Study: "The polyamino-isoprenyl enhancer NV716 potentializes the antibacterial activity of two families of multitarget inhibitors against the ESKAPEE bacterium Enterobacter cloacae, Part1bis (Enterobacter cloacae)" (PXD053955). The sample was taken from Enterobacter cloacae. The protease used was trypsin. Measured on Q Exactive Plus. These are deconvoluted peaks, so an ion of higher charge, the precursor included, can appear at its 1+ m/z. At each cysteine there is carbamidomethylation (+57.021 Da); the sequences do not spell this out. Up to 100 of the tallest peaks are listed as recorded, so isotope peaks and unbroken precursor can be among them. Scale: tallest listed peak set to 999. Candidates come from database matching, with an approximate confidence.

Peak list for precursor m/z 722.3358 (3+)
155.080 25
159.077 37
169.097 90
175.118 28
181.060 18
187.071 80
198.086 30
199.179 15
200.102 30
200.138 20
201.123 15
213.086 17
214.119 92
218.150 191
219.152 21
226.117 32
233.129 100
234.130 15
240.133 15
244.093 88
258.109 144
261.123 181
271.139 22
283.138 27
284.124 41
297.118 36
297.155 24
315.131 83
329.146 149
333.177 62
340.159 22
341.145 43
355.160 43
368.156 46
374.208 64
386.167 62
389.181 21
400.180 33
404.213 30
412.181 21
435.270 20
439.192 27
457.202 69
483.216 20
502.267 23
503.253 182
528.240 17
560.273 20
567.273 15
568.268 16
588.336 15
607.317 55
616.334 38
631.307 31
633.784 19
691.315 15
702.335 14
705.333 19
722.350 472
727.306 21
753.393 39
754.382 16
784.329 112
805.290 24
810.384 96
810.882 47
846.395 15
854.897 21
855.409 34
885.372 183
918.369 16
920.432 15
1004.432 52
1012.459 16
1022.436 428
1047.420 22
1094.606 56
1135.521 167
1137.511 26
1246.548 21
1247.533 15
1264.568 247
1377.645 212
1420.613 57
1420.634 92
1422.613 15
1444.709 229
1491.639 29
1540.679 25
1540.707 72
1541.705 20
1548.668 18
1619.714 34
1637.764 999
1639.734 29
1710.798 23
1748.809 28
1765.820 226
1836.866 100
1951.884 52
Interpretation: AAADAGAPYIEIHTGCYADAK
Reliability: confident
Chemical formula: C94H141N25O32S
Mass error: -1.8 ppm
Explained intensity: 72%
Cleavages seen: 17 of 20
Source protein: Pyridoxine 5'-phosphate synthase (pdxJ, A0A7H8UHF1)
Observed mass: 2163.986 Da
Assigned peaks: 1637.764 [y_14] | 1022.436 [y_9] | 1264.568 [y_11] | 1765.820 [y_16] | 1377.645 [y_12] | 218.150 [y_2] | 885.372 [y_8] | 503.253 [internal PYIE] | 261.123 [internal PY] | 1135.521 [y_10] | 329.146 [b_4] | 258.109 [internal AAD] | 784.329 [y_7] | 233.129 [internal PY-CO] | 1836.866 [y_17] | 810.384 [y_14-H2O++] | 214.119 [b_3] | 169.097 [internal AP] | 244.093 [internal DAG] | 315.131 [internal ADAG] | 187.071 [internal AD] | 1540.707 [y_13] | 457.202 [b_6] | 374.208 [internal PYI] | 333.177 [y_3] | 1951.884 [y_18] | 1004.432 [y_9-H2O] | 810.882 [y_14-H2O++ isotope] | 753.393 [internal PYIEIH] | 616.334 [internal PYIEI] | 159.077 [internal TG] | 400.180 [b_5] | 226.117 [internal GAP] | 404.213 [y_4] | 200.102 [internal AGA] | 1748.809 [y_16-NH3] | 439.192 [b_6-H2O] | 297.155 [internal AGAP] | 854.897 [y_15++] | 219.152 [y_2 isotope] | 727.306 [y_6] | 1246.548 [y_11-H2O] | 389.181 [internal GAPY] | 200.138 [y_2-H2O] | 1541.705 [y_13 isotope] | 528.240 [b_7] | 568.268 [y_10++] | 846.395 [y_15-NH3++] | 234.130 [internal PY-CO isotope] | 1247.533 [y_11-NH3] | 201.123 [y_2-NH3] | 567.273 [y_5]